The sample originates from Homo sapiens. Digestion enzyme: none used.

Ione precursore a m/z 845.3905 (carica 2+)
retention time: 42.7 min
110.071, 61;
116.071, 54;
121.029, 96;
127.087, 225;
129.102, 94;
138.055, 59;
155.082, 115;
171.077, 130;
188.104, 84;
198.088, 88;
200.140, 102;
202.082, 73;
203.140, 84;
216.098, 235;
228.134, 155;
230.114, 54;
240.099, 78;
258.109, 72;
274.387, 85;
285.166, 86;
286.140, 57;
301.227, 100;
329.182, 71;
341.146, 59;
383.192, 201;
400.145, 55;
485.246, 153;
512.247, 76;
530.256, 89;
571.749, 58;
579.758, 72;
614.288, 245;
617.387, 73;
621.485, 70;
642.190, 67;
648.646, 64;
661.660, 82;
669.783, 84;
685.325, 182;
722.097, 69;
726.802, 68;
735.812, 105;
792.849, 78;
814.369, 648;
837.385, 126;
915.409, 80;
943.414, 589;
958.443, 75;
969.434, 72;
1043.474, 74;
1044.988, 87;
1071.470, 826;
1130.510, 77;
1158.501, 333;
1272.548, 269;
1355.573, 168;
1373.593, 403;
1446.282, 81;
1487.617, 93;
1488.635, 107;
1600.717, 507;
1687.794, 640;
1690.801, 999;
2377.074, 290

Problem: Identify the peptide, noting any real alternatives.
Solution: RQAEEAEEQSNTNLA
Chance of being right: 0.99

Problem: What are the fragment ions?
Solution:
188.104: internal QS-CO
198.088: internal QS-H2O
200.140: internal NL-CO
202.082: internal SN
203.140: y2
216.098: internal QS
228.134: internal NL
230.114: internal EQ-CO
240.099: internal EQ-H2O
258.109: internal EQ
285.166: b2
329.182: internal TNL
485.246: b4
579.758: b10^2
614.288: b5
685.325: b6
735.812: b13-NH3^2
814.369: b7
943.414: b8
1043.474: a9
1071.470: b9
1130.510: a10
1158.501: b10
1272.548: b11
1355.573: b12-H2O
1373.593: b12
1600.717: b14